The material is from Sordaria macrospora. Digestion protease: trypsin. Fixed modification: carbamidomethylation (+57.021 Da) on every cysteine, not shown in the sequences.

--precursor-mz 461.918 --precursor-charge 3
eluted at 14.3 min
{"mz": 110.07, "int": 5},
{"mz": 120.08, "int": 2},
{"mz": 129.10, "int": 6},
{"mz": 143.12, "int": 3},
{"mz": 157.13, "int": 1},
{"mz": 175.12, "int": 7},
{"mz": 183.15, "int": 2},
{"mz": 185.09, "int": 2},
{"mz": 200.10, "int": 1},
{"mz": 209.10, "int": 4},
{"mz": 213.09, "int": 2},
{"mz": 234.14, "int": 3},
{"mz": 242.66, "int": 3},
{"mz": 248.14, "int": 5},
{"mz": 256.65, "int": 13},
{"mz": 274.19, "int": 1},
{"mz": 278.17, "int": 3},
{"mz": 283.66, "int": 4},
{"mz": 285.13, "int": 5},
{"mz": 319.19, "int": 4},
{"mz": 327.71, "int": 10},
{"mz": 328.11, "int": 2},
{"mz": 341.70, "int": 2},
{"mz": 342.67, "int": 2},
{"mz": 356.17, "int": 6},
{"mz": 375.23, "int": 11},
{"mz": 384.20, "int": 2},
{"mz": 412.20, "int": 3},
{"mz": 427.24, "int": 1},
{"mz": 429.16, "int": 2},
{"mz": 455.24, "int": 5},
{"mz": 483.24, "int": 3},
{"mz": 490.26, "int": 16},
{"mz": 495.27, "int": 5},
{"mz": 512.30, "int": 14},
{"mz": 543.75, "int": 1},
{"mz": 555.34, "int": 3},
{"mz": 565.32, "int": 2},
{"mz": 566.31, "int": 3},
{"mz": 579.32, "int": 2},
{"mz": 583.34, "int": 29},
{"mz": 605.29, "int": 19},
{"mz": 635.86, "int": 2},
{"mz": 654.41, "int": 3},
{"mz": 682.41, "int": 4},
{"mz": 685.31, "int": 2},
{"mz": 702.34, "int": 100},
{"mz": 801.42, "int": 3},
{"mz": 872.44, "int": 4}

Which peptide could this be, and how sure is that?
KVFHAVPDDTVR - secure

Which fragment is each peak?
702.34 -> y(6); 583.34 -> b(5); 605.29 -> y(5); 490.26 -> y(4); 512.30 -> b(4); 256.65 -> b(4)++; 375.23 -> b(3); 175.12 -> y(1); 356.17 -> FHA internal; 495.27 -> b(4)-NH3; 248.14 -> b(4)-NH3++; 455.24 -> VFHA internal; 110.07 -> immonium H; 285.13 -> FH internal; 682.41 -> b(6); 209.10 -> HA internal; 283.66 -> b(5)-NH3++; 872.44 -> y(8); 801.42 -> y(7); 654.41 -> a(6); 566.31 -> b(5)-NH3; 555.34 -> a(5); 328.11 -> PDD internal; 213.09 -> PD internal; 341.70 -> b(6)++; 685.31 -> y(6)-NH3; 429.16 -> PDDT internal; 384.20 -> VFH internal; 565.32 -> b(5)-H2O; 185.09 -> PD-CO internal; 342.67 -> y(6)-H2O++; 120.08 -> immonium F; 274.19 -> y(2)

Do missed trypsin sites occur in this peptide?
Number missed: 1, directly after K1.

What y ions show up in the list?
y1, y2, y4, y5, y6, y7 and y8.

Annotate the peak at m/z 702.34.
At m/z 702.34 the ion is y(6), which denotes the last 6 residues (PDDTVR), charge 1+.

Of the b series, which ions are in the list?
b3, b4, b5 and b6.